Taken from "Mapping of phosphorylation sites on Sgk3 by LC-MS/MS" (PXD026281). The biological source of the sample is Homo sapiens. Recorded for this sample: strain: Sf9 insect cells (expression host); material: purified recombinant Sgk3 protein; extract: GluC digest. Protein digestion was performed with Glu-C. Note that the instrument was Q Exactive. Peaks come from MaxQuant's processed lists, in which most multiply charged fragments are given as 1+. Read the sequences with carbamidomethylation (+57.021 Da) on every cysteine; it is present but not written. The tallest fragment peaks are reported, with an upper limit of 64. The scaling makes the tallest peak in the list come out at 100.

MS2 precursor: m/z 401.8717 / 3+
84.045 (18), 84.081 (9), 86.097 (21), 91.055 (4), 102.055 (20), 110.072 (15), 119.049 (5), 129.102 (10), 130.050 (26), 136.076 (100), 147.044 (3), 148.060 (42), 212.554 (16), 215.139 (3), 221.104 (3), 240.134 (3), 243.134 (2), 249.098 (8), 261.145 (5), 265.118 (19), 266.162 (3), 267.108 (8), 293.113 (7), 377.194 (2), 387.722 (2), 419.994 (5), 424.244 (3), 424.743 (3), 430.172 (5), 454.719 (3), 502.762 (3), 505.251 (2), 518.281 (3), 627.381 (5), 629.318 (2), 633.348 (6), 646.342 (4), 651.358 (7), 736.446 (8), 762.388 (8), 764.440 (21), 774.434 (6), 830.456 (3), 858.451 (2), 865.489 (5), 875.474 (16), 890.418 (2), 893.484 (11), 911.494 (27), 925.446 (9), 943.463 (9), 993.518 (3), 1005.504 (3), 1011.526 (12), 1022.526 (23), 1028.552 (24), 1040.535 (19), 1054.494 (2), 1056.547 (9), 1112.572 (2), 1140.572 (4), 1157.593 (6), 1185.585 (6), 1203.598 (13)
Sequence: YEHKQKELE
Assignment confidence: secure
Lower-ranked matches: nothing close
PTMs: none
Elemental formula: C53H82N14O18
Mass error: +0.1 ppm
Intensity explained: 71%
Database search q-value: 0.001
Species: Homo sapiens
Peaks accounted for:
mz,ion
148.060,y1
261.145,y2
518.281,y4
646.342,y5
774.434,y6
387.722,y6++
911.494,y7
1040.535,y8
293.113,b2
430.172,b3
943.463,b7
1056.547,b8
130.050,y1-H2O
243.134,y2-H2O
629.318,y5-NH3
893.484,y7-H2O
1022.526,y8-H2O
925.446,b7-H2O
265.118,a2
1028.552,a8
1203.598,prec
249.098,internal EH-H2O
266.162,internal HK
267.108,internal EH
84.045,E-H2O immonium
84.081,K-NH3 immonium
86.097,L/I immonium
102.055,E immonium
110.072,H immonium
136.076,Y immonium